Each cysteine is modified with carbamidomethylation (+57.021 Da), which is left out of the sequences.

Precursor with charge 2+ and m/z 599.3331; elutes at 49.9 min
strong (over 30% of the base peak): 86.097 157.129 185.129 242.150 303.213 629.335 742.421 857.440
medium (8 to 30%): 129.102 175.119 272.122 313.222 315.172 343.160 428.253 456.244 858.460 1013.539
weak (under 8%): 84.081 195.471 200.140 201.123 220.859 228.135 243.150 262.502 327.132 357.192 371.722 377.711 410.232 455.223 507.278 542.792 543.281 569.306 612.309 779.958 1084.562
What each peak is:
| m/z | ion |
|---|---|
| 175.119 | y1+ +R |
| 303.213 | y2+ +K |
| 629.335 | y5+ +PND |
| 315.172 | y5++ |
| 742.421 | y6+ +I |
| 857.440 | y7+ +D |
| 1013.539 | y9+ +GV |
| 507.278 | y9++ |
| 1084.562 | y10+ +A |
| 542.792 | y10++ |
| 185.129 | b2+ +IA |
| 242.150 | b3+ +G |
| 456.244 | b5+ +VD |
| 612.309 | y5-NH3+ |
| 428.253 | a5+ |
| 228.135 | internal AGV |
| 272.122 | internal GVD |
| 327.132 | internal PND |
| 343.160 | internal AGVD |
| 455.223 | internal PNDK |
| 84.081 | imm(K-NH3) |
| 86.097 | imm(L/I) |
Call: IAGVDIPNDKR, 0.99
Chemical formula: C51H88N16O17
Intensity explained: 78%
Cleavages seen: 8 of 10
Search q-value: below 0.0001
Protein's organism: Streptococcus pneumoniae

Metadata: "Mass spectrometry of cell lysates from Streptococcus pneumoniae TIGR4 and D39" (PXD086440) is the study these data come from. Organisms in this study: Streptococcus pneumoniae TIGR4 and Streptococcus pneumoniae D39. Filtered lysates separated on Superdex 75 SEC; fractions 4-5 concentrated (10 kDa cutoff), run on 12% SDS-PAGE, Coomassie-stained bands excised and trypsin-digested; LC-MS/MS on Q Exactive HF. Experimental condition: strain: D39; genotype: wild type; material: cell lysate; extract: size-exclusion fractions 4-5, >10 kDa, SDS-PAGE band. Cleavage enzyme: trypsin. What were the spectra measured on? Q Exactive HF.